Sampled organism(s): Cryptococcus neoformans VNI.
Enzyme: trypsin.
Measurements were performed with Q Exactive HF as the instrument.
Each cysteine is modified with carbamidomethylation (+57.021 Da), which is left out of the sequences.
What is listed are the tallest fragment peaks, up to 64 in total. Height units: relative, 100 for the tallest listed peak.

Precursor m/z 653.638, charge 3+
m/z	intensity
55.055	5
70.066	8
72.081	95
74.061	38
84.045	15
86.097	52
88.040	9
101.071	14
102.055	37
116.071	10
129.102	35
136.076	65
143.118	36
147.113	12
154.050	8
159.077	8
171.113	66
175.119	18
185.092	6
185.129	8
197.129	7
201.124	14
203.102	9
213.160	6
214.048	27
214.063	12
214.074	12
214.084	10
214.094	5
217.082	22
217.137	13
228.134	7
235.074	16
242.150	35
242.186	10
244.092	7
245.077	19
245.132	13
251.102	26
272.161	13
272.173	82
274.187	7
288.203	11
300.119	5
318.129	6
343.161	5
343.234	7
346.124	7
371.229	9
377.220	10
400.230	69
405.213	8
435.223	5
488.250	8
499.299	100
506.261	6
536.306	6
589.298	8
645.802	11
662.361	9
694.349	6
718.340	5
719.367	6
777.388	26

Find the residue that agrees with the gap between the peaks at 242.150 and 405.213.
A residue mass of 163.063, that of tyrosine (Y), matches the observed gap of 163.063.

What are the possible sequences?
VAAYTTETTDEDYVQPR
Assignment confidence: 0.99

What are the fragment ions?
499.299 → y4
72.081 → V immonium
272.173 → y2
400.230 → y3
171.113 → b2
136.076 → Y immonium
74.061 → T immonium
102.055 → E immonium
143.118 → a2
242.150 → b3
777.388 → y6
217.082 → int TD
245.077 → int DE
175.119 → y1
84.045 → E-H2O immonium
101.071 → Q immonium
377.220 → a4
203.102 → int TT
88.040 → D immonium
662.361 → y5
488.250 → b5-H2O
70.066 → P immonium
405.213 → b4
589.298 → b6-H2O
228.134 → int VQ
346.124 → int TDE
185.092 → int TT-H2O
506.261 → b5
318.129 → int TTD
300.119 → int TTD-H2O
718.340 → b7-H2O